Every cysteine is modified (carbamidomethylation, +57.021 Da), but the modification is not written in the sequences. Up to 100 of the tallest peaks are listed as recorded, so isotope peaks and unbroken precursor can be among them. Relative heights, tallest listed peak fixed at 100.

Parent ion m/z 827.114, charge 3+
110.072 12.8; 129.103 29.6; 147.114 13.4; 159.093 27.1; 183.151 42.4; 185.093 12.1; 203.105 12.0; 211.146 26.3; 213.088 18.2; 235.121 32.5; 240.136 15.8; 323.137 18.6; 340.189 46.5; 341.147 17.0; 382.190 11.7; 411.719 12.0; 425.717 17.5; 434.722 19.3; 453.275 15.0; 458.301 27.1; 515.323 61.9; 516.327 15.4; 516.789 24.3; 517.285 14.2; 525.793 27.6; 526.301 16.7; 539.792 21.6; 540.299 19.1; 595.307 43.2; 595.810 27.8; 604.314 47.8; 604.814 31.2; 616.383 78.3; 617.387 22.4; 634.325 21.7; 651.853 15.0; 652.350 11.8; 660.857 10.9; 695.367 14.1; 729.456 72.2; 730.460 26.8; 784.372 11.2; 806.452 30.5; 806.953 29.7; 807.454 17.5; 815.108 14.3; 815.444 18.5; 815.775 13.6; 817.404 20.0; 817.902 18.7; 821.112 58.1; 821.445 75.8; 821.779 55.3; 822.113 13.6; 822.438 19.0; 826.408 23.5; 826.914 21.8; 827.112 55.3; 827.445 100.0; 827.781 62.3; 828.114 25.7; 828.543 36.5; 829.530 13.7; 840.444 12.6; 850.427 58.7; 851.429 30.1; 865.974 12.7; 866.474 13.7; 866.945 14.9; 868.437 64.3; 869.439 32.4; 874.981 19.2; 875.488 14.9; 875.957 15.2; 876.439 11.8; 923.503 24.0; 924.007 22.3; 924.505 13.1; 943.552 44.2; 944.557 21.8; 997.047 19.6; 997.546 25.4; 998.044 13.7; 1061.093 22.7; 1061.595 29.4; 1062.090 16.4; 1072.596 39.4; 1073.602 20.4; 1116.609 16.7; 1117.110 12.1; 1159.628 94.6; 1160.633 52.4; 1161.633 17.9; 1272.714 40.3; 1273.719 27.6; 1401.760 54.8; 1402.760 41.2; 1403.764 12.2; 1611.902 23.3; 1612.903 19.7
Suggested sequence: Q[Deamidated]TQKFPHPIEISEDVITGPTIK
Match confidence: 99%
Cleavages seen: 14 of 21
Protein match: Natural cytotoxicity triggering receptor 3 ligand 1 (NCR3LG1, Q68D85)
Residues: 180-201
Neutral mass: 2478.320 Da
Order not fixed by the main ion series: Q1-Q3, P8-I9, D14-V15, I16-T17, P19-I21
Fragment ions:
H immonium: 110.072
y1-H2O: 129.103
y1: 147.114
internal PI-CO: 183.151
a2: 203.105
internal PI: 211.146
b2-H2O: 213.088
internal PH: 235.121
internal PIE: 340.189
b3-H2O: 341.147
internal FPH: 382.190
b7-H2O^2: 425.717
b7^2: 434.722
internal PIEI: 453.275
y4: 458.301
y5: 515.323
y5+i: 516.327
b9^2: 539.792
b9^2+i: 540.299
b10-H2O^2: 595.307
b10-H2O^2+i: 595.810
b10^2: 604.314
b10^2+i: 604.814
b5: 634.325
b11-H2O^2: 651.853
b11-H2O^2+i: 652.350
b11^2: 660.857
b12-H2O^2: 695.367
y7: 729.456
y7+i: 730.460
y15^2: 806.452
y15^2+i: 806.953
y15^2+2i: 807.454
b14-H2O^2: 817.404
b14-H2O^2+i: 817.902
precursor-H2O^3: 821.112
precursor-H2O^3+i: 821.445
precursor-H2O^3+2i: 821.779
precursor-H2O^3+3i: 822.113
precursor^3: 827.112
precursor^3+i: 827.445
precursor^3+2i: 827.781
precursor^3+3i: 828.114
a7: 840.444
b7-H2O: 850.427
b7-H2O+i: 851.429
y16-H2O^2: 865.974
y16-H2O^2+i: 866.474
b15-H2O^2: 866.945
b7: 868.437
b7+i: 869.439
y16^2: 874.981
y16^2+i: 875.488
y17^2: 923.503
y17^2+i: 924.007
y17^2+2i: 924.505
y9: 943.552
y9+i: 944.557
y18^2: 997.047
y18^2+i: 997.546
y18^2+2i: 998.044
y19^2: 1061.093
y19^2+i: 1061.595
y19^2+2i: 1062.090
y10: 1072.596
y10+i: 1073.602
y20-NH3^2: 1116.609
y20-NH3^2+i: 1117.110
y11: 1159.628
y11+i: 1160.633
y11+2i: 1161.633
y12: 1272.714
y12+i: 1273.719
y13: 1401.760
y13+i: 1402.760
y13+2i: 1403.764
y15: 1611.902
y15+i: 1612.903

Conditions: The sample analysed here came from Homo sapiens. Digestion protease: trypsin. Fragmentation: HCD.